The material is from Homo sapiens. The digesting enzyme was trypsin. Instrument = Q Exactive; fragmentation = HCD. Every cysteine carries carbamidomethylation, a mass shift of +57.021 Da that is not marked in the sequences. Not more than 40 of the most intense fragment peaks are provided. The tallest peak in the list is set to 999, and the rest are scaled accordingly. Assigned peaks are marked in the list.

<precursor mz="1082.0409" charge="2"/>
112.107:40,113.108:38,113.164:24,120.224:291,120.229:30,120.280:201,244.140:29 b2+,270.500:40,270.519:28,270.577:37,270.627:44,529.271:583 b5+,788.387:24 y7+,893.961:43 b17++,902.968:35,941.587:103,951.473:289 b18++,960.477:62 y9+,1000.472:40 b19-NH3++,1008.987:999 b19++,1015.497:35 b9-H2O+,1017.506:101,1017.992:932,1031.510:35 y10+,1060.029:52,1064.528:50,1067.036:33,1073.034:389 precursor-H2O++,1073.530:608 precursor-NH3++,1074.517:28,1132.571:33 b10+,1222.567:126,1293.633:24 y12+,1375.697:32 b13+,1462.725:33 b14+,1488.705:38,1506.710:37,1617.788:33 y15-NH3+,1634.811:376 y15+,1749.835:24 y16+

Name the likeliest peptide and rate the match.
SRAVDNQVYVATASPARDDK, probability 99%

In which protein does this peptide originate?
Omega-amidase NIT2 (NIT2, Q9NQR4), residues 194 to 213.

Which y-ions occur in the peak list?
y7, y9, y10, y12, y15 and y16.

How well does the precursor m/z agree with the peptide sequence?
The calculated m/z is 1082.0431, so the error is -2.0 ppm.